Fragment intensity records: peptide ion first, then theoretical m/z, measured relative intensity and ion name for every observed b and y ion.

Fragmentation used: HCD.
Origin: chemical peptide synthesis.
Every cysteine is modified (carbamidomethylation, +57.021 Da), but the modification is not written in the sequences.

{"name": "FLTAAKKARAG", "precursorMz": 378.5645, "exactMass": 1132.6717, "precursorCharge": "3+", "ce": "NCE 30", "msms": {"147.076": [3, "y(2)"], "251.658": [13, "y(5)^2+"], "261.160": [47, "b(2)"], "303.178": [25, "y(3)"], "315.706": [97, "y(6)^2+"], "351.224": [223, "y(7)^2+"], "362.207": [3, "b(3)"], "374.215": [195, "y(4)"], "386.743": [270, "y(8)^2+"], "416.258": [5, "b(8)^2+"], "437.267": [999, "y(9)^2+"], "493.809": [429, "y(10)^2+"], "494.309": [206, "b(9)^2+"], "502.310": [403, "y(5)"], "630.405": [163, "y(6)"], "701.442": [176, "y(7)"], "772.479": [83, "y(8)"], "873.526": [15, "y(9)"]}}

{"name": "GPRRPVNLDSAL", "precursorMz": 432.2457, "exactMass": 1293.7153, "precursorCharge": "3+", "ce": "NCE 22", "msms": {"132.102": [175, "y(1)"], "203.139": [16, "y(2)"], "290.171": [1, "y(3)"], "389.228": [4, "b(7)^2+"], "445.770": [6, "b(8)^2+"], "467.284": [1, "b(4)"], "503.283": [65, "b(9)^2+"], "518.282": [2, "y(5)"], "546.799": [220, "b(10)^2+"], "582.318": [999, "b(11)^2+"]}}

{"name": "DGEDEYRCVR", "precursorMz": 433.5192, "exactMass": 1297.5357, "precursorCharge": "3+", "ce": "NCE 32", "msms": {"173.056": [124, "b(2)"], "175.119": [326, "y(1)"], "274.187": [46, "y(2)"], "295.663": [118, "y(4)^2+"], "302.098": [30, "b(3)"], "377.195": [548, "y(5)^2+"], "434.218": [258, "y(3)"], "441.716": [529, "y(6)^2+"], "499.230": [999, "y(7)^2+"], "563.751": [402, "y(8)^2+"], "592.262": [481, "y(9)^2+"]}}

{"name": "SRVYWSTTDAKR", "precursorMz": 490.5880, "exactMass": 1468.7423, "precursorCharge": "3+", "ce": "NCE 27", "msms": {"175.119": [145, "y(1)"], "187.629": [140, "y(3)^2+"], "244.140": [33, "b(2)"], "245.143": [63, "y(4)^2+"], "295.666": [295, "y(5)^2+"], "303.214": [58, "y(2)"], "343.209": [77, "b(3)"], "346.190": [305, "y(6)^2+"], "346.679": [180, "b(5)^2+"], "374.251": [310, "y(3)"], "389.706": [218, "y(7)^2+"], "390.195": [104, "b(6)^2+"], "482.746": [84, "y(8)^2+"], "489.278": [729, "y(4)"], "506.272": [706, "b(4)"], "564.278": [40, "y(9)^2+"], "590.326": [999, "y(5)"], "691.373": [673, "y(6)"], "692.352": [598, "b(5)"], "778.405": [460, "y(7)"], "779.383": [556, "b(6)"], "880.431": [173, "b(7)"], "964.485": [29, "y(8)"], "981.479": [29, "b(8)"], "1096.506": [76, "b(9)"]}}

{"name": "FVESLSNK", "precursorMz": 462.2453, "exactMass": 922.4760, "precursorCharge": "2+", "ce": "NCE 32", "msms": {"147.113": [531, "y(1)"], "247.144": [222, "b(2)"], "261.156": [188, "y(2)"], "348.188": [397, "y(3)"], "461.272": [79, "y(4)"], "548.304": [335, "y(5)"], "677.346": [999, "y(6)"], "776.415": [277, "y(7)"]}}

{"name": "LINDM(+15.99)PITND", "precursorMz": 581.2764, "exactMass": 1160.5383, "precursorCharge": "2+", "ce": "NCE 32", "msms": {"134.045": [271, "y(1)"], "248.088": [376, "y(2)"], "349.135": [626, "y(3)"], "456.245": [386, "b(4)"], "559.272": [999, "y(5)"], "603.281": [882, "b(5)"]}}

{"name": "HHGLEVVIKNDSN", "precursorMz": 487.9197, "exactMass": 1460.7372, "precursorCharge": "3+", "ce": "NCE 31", "msms": {"133.061": [373, "y(1)"], "220.093": [47, "y(2)"], "223.119": [46, "b(4)^2+"], "275.125": [411, "b(2)"], "287.640": [270, "b(5)^2+"], "332.147": [80, "b(3)"], "337.174": [251, "b(6)^2+"], "445.231": [209, "b(4)"], "449.163": [85, "y(4)"], "574.273": [841, "b(5)"], "577.258": [480, "y(5)"], "673.342": [999, "b(6)"], "690.342": [677, "y(6)"], "772.410": [353, "b(7)"], "789.410": [206, "y(7)"], "885.494": [114, "b(8)"], "888.479": [45, "y(8)"]}}

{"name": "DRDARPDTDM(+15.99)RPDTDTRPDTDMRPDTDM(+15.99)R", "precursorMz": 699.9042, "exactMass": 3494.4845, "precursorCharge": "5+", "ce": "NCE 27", "msms": {"272.135": [26, "b(2)"], "307.654": [18, "b(5)^2+"], "322.154": [565, "y(2)"], "387.162": [117, "b(3)"], "413.694": [65, "b(7)^2+"], "519.229": [999, "y(8)^2+"], "519.895": [23, "b(13)^3+"], "521.731": [140, "b(9)^2+"], "538.229": [47, "y(4)"], "574.923": [915, "y(14)^3+"], "627.266": [65, "y(10)^2+"], "646.948": [68, "y(16)^3+"], "673.299": [94, "b(11)^2+"], "733.306": [43, "y(12)^2+"], "748.330": [44, "b(19)^3+"], "750.309": [36, "y(6)"], "779.339": [163, "b(13)^2+"], "820.354": [506, "b(21)^3+"], "826.380": [37, "b(7)"], "887.376": [353, "b(15)^2+"], "1042.455": [51, "b(9)"]}}

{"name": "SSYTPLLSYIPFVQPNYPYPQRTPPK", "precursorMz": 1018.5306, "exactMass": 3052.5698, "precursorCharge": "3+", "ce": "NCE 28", "msms": {"147.113": [11, "y(1)"], "171.113": [6, "y(3)^2+"], "175.071": [40, "b(2)"], "244.166": [11, "y(2)"], "338.135": [141, "b(3)"], "341.218": [189, "y(3)"], "412.243": [14, "y(7)^2+"], "439.182": [314, "b(4)"], "442.266": [27, "y(4)"], "536.235": [27, "b(5)"], "542.301": [34, "y(9)^2+"], "598.367": [12, "y(5)"], "623.833": [11, "y(10)^2+"], "649.319": [52, "b(6)"], "729.380": [136, "y(12)^2+"], "762.403": [62, "b(7)"], "793.410": [49, "y(13)^2+"], "823.478": [92, "y(7)"], "842.944": [39, "y(14)^2+"], "849.435": [25, "b(8)"], "916.478": [21, "y(15)^2+"], "965.005": [999, "y(16)^2+"], "986.542": [17, "y(8)"], "1012.499": [53, "b(9)"], "1021.547": [232, "y(17)^2+"], "1083.595": [144, "y(9)"], "1103.078": [150, "y(18)^2+"], "1125.583": [15, "b(10)"], "1146.594": [380, "y(19)^2+"], "1203.136": [205, "y(20)^2+"], "1246.658": [22, "y(10)"], "1259.678": [51, "y(21)^2+"], "1308.205": [437, "y(22)^2+"], "1358.729": [29, "y(23)^2+"], "1360.701": [11, "y(11)"], "1457.754": [216, "y(12)"], "1585.812": [49, "y(13)"], "1684.881": [13, "y(14)"], "1929.002": [99, "y(16)"]}}

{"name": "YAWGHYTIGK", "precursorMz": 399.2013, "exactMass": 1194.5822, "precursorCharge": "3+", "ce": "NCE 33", "msms": {"147.113": [360, "y(1)"], "204.134": [999, "y(2)"], "235.108": [159, "b(2)"], "317.218": [267, "y(3)"], "359.698": [347, "y(6)^2+"], "388.208": [309, "y(7)^2+"], "418.266": [398, "y(4)"], "478.208": [25, "b(4)"], "481.248": [144, "y(8)^2+"], "516.767": [84, "y(9)^2+"], "581.329": [533, "y(5)"], "615.267": [81, "b(5)"], "718.388": [153, "y(6)"], "775.410": [603, "y(7)"], "961.489": [27, "y(8)"]}}

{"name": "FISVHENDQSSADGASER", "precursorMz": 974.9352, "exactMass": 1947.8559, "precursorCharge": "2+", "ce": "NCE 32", "msms": {"175.119": [208, "y(1)"], "261.160": [296, "b(2)"], "348.192": [261, "b(3)"], "519.252": [797, "y(5)"], "584.319": [243, "b(5)"], "634.279": [139, "y(6)"], "705.316": [164, "y(7)"], "713.362": [125, "b(6)"], "751.809": [999, "y(14)^2+"], "792.348": [117, "y(8)"], "801.343": [178, "y(15)^2+"], "844.859": [477, "y(16)^2+"], "879.380": [269, "y(9)"], "901.401": [110, "y(17)^2+"], "942.432": [259, "b(8)"], "1007.439": [290, "y(10)"], "1122.466": [215, "y(11)"], "1236.509": [579, "y(12)"], "1365.551": [709, "y(13)"], "1430.618": [165, "b(13)"], "1502.610": [547, "y(14)"], "1688.711": [103, "y(16)"]}}

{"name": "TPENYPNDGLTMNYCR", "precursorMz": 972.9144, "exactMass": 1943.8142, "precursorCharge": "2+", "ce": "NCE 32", "msms": {"175.119": [83, "y(1)"], "199.108": [145, "b(2)"], "328.150": [92, "b(3)"], "442.193": [260, "b(4)"], "498.213": [31, "y(3)"], "605.257": [189, "b(5)"], "612.256": [94, "y(4)"], "670.790": [94, "y(11)^2+"], "743.296": [86, "y(5)"], "752.321": [25, "y(12)^2+"], "844.344": [153, "y(6)"], "922.391": [25, "y(15)^2+"], "1014.450": [400, "y(8)"], "1129.476": [78, "y(9)"], "1243.519": [88, "y(10)"], "1340.572": [999, "y(11)"], "1503.635": [84, "y(12)"], "1617.678": [67, "y(13)"]}}